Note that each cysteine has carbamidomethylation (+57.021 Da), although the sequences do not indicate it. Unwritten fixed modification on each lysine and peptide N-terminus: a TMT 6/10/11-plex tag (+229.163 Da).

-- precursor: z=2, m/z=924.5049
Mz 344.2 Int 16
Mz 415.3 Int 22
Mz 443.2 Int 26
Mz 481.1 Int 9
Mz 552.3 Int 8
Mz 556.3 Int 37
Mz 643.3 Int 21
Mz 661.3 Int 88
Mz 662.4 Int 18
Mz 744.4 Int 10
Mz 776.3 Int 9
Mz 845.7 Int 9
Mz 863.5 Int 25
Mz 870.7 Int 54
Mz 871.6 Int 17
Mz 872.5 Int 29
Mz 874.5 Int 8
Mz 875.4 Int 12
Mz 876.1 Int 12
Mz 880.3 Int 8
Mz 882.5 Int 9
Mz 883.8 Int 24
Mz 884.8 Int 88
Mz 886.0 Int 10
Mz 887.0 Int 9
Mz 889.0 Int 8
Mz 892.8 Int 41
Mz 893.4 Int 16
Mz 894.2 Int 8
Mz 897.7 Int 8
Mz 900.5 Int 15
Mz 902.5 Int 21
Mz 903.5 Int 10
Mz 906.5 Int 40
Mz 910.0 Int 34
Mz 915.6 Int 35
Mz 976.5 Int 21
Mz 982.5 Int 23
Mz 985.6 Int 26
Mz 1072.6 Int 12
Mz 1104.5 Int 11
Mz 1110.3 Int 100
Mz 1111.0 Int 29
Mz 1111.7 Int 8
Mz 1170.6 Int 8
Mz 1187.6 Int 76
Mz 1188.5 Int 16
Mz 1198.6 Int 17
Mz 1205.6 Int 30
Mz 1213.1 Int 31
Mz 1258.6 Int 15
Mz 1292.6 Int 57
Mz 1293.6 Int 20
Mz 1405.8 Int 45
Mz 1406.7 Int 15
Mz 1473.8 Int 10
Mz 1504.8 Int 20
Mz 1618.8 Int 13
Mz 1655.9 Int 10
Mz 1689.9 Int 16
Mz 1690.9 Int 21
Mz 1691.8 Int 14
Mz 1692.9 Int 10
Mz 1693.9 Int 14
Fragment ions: 661.3 y(6), 776.3 y(7), 863.5 y(8), 976.5 y(9), 1104.5 y(10), 1205.6 y(11), 1292.6 y(12), 1405.8 y(13), 1504.8 y(14), 344.2 b(1), 443.2 b(2), 556.3 b(3), 643.3 b(4), 744.4 b(5), 872.5 b(6), 985.6 b(7), 1072.6 b(8), 1187.6 b(9), 1258.6 b(10), 1473.8 b(12), 1170.6 b(9)-NH3, 1655.9 b(14)-H2O, 415.3 a(2), 915.6 parent-H2O²⁺, 662.4 y(6) iso1, 1188.5 b(9) iso1, 1293.6 y(12) iso1, 1406.7 y(13) iso1
Interpretation: NVLSTQLSDASQSLR [0.99]
Chemical formula: C74[13C]4H135N22[15N]O28
Monoisotopic mass: 1846.9951 Da
Precursor error: +0.1 ppm
Intensity explained: 48%
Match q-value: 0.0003
Source protein: Golgb1 protein (Golgb1, B2RWW2)
Protein's organism: Mus musculus
Precursor neutral mass: 1846.995 Da
Order taken from the database: S11-Q12, S13-R15

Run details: The sample under study is from Mus musculus. The protease used was trypsin. Spectra from Orbitrap Fusion Lumos, fragmentation method CID. Fragment masses are of low resolution, good to about 0.5 m/z.